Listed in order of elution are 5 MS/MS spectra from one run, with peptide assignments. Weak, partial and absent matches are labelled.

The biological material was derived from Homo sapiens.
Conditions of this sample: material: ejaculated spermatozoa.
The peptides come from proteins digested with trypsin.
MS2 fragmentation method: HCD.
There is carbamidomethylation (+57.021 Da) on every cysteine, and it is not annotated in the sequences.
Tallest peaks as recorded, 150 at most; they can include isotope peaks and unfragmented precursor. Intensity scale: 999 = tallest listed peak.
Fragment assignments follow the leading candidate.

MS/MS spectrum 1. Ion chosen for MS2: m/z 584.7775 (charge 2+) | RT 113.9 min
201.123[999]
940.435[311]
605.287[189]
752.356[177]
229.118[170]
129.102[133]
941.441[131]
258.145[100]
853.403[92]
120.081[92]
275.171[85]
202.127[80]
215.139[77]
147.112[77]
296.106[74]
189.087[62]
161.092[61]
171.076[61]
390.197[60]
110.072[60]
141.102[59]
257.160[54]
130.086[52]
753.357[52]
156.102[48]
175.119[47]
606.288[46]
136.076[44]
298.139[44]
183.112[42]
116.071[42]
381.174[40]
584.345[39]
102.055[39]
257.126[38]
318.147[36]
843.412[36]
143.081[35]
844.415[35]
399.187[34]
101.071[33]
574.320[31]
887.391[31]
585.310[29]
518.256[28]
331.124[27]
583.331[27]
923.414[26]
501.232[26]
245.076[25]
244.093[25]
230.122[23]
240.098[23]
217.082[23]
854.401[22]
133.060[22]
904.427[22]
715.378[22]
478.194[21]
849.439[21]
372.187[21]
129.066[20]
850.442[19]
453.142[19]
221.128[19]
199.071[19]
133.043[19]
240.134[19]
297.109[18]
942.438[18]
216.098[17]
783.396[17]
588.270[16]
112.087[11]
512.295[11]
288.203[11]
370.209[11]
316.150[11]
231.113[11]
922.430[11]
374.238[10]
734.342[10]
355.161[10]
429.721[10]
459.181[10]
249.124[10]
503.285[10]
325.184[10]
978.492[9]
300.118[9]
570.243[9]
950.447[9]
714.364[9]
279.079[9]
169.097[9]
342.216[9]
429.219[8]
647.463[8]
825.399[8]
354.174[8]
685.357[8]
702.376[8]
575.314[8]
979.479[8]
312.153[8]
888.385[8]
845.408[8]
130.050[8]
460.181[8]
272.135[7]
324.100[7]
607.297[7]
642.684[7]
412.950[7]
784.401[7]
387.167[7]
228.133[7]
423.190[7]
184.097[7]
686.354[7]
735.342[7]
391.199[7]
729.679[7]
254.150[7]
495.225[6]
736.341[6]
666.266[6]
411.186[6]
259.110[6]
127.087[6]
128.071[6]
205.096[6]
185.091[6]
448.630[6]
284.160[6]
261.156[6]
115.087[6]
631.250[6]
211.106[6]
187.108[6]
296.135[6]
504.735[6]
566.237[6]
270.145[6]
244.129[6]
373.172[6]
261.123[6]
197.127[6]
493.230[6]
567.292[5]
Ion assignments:
101.071,immonium Q
120.081,immonium F
129.102,y1-H2O
130.086,y1-NH3
147.112,y1
161.092,internal-ST-CO
171.076,internal-ST-H2O
189.087,internal-ST
201.123,a2
202.127,a2+i
211.106,b2-H2O
216.098,internal-SQ
221.128,internal-TF-CO
229.118,b2
230.122,b2+i
231.113,internal-TF-H2O
244.093,internal-QD
249.124,internal-TF
257.160,y2-H2O
258.145,y2-NH3
275.171,y2
298.139,b3-H2O
316.150,b3
331.124,internal-SQD
372.187,y3-H2O
373.172,y3-NH3
390.197,y3
391.199,y3+i
399.187,b4-H2O
423.190,internal-STFS
459.181,internal-SQDQ
478.194,internal-FSQD
501.232,y4-NH3
518.256,y4
605.287,y5
606.288,y5+i
607.297,y5+2i
734.342,y6-H2O
735.342,y6-H2O+i
736.341,y6-H2O+2i
752.356,y6
753.357,y6+i
853.403,y7
854.401,y7+i
922.430,y8-H2O
923.414,y8-NH3
940.435,y8
941.441,y8+i
942.438,y8+2i
First choice: DISTFSQDQK
How sure: 99%
Close rivals: none
Error: -0.3 ppm

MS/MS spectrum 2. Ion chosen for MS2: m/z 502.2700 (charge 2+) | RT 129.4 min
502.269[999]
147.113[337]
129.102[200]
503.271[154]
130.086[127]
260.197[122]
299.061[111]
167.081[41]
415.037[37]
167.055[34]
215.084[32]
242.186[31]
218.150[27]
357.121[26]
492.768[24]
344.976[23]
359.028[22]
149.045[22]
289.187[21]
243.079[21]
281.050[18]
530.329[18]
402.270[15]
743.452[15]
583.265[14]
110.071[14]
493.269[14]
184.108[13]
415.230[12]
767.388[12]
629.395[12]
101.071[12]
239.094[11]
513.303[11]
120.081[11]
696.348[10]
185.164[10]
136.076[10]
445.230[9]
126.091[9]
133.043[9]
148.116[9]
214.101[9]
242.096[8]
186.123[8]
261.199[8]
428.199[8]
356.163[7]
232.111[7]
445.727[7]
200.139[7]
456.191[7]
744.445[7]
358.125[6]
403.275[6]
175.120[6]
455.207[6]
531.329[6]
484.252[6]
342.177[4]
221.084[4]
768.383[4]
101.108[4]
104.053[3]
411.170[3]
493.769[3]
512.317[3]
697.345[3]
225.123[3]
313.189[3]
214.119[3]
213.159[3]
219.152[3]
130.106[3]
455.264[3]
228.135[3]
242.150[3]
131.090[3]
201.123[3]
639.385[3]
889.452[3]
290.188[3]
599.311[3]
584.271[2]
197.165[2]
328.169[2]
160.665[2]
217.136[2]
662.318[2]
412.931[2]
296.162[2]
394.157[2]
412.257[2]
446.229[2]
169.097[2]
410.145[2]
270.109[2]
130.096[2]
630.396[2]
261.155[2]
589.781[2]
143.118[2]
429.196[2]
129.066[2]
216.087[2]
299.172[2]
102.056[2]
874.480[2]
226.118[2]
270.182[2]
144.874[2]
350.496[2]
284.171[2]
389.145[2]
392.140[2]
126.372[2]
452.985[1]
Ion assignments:
101.071,a1
101.108,immonium K
104.053,immonium M
129.102,y1-H2O
130.086,y1-NH3
130.106,y1-H2O+i
131.090,y1-NH3+i
147.113,y1
148.116,y1+i
186.123,internal-NV-CO
200.139,y2-H2O
201.123,y2-NH3
214.119,internal-NV
218.150,y2
219.152,y2+i
228.135,internal-VQ
232.111,a2
242.096,b2-H2O
242.150,internal-QL
243.079,b2-NH3
289.187,y3
290.188,y3+i
313.189,internal-QLA
342.177,internal-NVQ
357.121,b3-NH3
358.125,b3-NH3+i
402.270,y4
403.275,y4+i
412.257,internal-VQLA
455.207,b4-H2O
455.264,internal-NVQL
456.191,b4-NH3
492.768,parent-H2O²⁺
493.269,parent-H2O²⁺+i
493.769,parent-H2O²⁺+2i
513.303,y5-NH3
530.329,y5
531.329,y5+i
583.265,b5-H2O
584.271,b5-H2O+i
629.395,y6
630.396,y6+i
696.348,b6-H2O
697.345,b6-H2O+i
767.388,b7-H2O
874.480,y8
First choice: QMNVQLAAK at M+1
How sure: 90%
Close rivals: none

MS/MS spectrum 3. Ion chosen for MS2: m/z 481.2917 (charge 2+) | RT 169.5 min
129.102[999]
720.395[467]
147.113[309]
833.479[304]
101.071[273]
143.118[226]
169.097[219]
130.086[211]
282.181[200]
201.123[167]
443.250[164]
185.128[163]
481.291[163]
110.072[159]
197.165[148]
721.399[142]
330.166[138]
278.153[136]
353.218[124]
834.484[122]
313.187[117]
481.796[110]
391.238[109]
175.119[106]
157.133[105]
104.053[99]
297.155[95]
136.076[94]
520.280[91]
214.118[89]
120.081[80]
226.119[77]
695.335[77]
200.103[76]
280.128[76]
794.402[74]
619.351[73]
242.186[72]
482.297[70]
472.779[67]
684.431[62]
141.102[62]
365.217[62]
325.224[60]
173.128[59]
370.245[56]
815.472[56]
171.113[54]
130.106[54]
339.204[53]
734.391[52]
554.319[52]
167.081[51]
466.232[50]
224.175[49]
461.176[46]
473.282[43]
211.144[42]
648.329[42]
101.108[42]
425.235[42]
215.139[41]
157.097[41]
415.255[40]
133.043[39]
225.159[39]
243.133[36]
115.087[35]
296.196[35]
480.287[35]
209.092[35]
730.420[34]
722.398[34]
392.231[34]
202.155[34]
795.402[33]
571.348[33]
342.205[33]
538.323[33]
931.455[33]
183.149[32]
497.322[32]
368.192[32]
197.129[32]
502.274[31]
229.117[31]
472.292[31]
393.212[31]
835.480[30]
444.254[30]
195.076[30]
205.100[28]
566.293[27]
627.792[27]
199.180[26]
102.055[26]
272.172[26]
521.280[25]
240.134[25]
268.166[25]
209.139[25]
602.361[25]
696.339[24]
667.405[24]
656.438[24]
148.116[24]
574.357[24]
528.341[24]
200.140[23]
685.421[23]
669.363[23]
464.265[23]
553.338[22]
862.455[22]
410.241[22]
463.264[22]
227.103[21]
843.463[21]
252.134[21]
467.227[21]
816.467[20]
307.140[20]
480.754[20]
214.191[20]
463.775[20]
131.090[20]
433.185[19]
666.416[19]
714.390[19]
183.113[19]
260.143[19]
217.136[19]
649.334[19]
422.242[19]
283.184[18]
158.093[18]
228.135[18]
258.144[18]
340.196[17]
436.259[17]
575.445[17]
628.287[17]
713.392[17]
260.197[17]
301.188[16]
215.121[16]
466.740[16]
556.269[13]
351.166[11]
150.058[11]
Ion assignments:
101.108,a1
102.055,immonium E
104.053,immonium M
129.102,y1-H2O
130.086,y1-NH3
130.106,y1-H2O+i
131.090,y1-NH3+i
147.113,y1
148.116,y1+i
214.191,a2
224.175,b2-H2O
225.159,b2-NH3
242.186,b2
252.134,y4-NH3²⁺
260.143,y2-H2O
278.153,y2
325.224,b3-H2O
330.166,internal-TVE
342.205,internal-VEL
391.238,y3
443.250,internal-LTVE
444.254,internal-LTVE+i
472.292,parent-H2O²⁺
472.779,parent-NH3²⁺
473.282,parent-NH3²⁺+i
481.291,parent²⁺
481.796,parent²⁺+i
482.297,parent²⁺+2i
502.274,y4-H2O
520.280,y4
521.280,y4+i
553.338,b5-H2O
554.319,b5-NH3
571.348,b5
619.351,y5
656.438,a6
666.416,b6-H2O
667.405,b6-NH3
684.431,b6
720.395,y6
721.399,y6+i
722.398,y6+2i
815.472,b7
833.479,y7
834.484,y7+i
835.480,y7+2i
First choice: KLTVELMK
How sure: 99%
Close rivals: none
Error: +1.1 ppm

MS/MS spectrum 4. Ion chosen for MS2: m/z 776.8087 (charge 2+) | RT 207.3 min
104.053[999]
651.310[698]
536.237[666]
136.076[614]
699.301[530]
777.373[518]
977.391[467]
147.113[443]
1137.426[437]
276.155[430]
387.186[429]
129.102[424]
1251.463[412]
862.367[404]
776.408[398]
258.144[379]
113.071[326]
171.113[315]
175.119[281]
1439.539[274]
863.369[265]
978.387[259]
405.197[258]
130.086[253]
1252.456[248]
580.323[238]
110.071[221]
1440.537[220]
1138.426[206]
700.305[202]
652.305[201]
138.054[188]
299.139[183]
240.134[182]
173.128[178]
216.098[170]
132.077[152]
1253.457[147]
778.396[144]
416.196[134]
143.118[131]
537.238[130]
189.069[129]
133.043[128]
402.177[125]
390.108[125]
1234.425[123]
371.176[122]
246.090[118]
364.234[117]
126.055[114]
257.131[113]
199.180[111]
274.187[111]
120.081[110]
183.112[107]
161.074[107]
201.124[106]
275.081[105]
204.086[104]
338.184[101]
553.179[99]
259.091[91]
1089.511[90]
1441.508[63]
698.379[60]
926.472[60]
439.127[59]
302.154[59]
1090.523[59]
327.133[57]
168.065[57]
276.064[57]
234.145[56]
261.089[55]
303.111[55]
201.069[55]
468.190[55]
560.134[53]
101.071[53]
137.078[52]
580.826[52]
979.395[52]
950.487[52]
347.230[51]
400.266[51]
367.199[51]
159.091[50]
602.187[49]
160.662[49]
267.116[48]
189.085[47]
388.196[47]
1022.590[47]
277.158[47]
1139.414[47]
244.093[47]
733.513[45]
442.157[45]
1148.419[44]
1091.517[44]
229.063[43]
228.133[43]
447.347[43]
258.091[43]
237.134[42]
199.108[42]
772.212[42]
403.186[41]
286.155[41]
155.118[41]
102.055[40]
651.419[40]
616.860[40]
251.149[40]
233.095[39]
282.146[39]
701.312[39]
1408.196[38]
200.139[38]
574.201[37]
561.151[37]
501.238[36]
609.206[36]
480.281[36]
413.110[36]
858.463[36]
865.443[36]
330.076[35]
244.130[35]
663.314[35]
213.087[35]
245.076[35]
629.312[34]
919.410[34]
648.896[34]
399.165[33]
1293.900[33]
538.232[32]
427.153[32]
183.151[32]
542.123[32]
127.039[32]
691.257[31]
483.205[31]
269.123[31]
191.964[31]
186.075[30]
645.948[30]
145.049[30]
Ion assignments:
102.055,immonium E
104.053,immonium M
129.102,y1-H2O
130.086,y1-NH3
133.043,immonium C(cam)
136.076,immonium Y
137.078,immonium Y+i
143.118,a2
147.113,y1
161.074,internal-GM-CO
171.113,b2
189.069,internal-GM
233.095,internal-ME-CO
246.090,internal-MN
258.144,y2-H2O
259.091,internal-EE
261.089,internal-ME
275.081,internal-NC
276.064,internal-CD
276.155,y2
277.158,y2+i
299.139,internal-YY-CO
302.154,b3
303.111,internal-GMN
327.133,internal-YY
387.186,y3-H2O
390.108,internal-NCD
399.165,b4-NH3
405.197,y3
416.196,b4
439.127,internal-CDY
536.237,y4
537.238,y4+i
602.187,internal-CDYY
691.257,b6
699.301,y5
700.305,y5+i
701.312,y5+2i
862.367,y6
863.369,y6+i
977.391,y7
978.387,y7+i
979.395,y7+2i
1137.426,y8
1138.426,y8+i
1148.419,b9
1251.463,y9
1252.456,y9+i
1253.457,y9+2i
1439.539,y11
1440.537,y11+i
First choice: IGMNCDYYMEEK
How sure: 99%
Close rivals: none
Error: -1.0 ppm

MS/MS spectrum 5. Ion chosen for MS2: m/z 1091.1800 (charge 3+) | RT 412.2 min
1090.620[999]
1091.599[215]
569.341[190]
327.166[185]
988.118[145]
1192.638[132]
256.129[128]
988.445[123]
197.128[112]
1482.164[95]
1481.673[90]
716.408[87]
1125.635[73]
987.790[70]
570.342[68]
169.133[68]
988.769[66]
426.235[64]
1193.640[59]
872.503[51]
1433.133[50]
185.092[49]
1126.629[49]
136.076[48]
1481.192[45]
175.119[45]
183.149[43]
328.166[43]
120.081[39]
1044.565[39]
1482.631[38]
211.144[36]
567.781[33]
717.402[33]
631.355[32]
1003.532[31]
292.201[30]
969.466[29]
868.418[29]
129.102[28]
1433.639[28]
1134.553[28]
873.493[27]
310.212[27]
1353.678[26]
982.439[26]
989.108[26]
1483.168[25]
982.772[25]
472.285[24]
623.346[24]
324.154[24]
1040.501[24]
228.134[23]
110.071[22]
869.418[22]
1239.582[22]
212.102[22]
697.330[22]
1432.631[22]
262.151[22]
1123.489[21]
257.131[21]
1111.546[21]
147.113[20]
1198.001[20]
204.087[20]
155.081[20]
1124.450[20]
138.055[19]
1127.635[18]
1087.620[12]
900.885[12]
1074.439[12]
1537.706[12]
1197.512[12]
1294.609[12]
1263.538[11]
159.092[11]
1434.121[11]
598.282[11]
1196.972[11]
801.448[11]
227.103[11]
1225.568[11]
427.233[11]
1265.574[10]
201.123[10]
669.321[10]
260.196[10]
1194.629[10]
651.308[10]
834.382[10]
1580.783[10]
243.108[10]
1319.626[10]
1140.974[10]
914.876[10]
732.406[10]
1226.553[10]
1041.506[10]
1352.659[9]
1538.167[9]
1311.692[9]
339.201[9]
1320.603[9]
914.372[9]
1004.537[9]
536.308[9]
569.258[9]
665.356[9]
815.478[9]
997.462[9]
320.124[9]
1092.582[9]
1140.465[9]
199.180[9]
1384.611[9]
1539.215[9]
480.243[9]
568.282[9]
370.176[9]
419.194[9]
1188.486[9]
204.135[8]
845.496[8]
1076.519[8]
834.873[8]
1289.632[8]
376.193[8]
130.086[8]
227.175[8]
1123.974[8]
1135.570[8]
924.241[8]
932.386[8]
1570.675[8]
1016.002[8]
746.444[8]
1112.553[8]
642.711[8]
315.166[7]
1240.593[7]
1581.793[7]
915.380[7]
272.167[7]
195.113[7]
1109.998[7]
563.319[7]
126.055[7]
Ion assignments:
110.071,immonium H
120.081,immonium F
169.133,a2
175.119,y1
197.128,b2
228.134,y4-NH3²⁺
262.151,y2
292.201,b3-H2O
310.212,b3
324.154,internal-PPE
472.285,y4
536.308,internal-PPELV
569.341,y5
570.342,y5+i
716.408,y6
746.444,b7
815.478,y7
872.503,y8
1003.532,y9
1004.537,y9+i
1263.538,y21²⁺
1294.609,y11
1384.611,y23²⁺
1433.133,y24²⁺
1433.639,y24²⁺+i
1481.673,y25²⁺
1482.164,y25²⁺+i
First choice: VPLPPELVEQFGHMQ(deam)CNCMMGVFPPISR
How sure: 40%
Close rivals: VPLPPELVEQFGHMQCN(deam)CMMGVFPPISR 30%; VPLPPELVEQ(deam)FGHMQCNCMMGVFPPISR 25%
The doubt is over which residue is modified.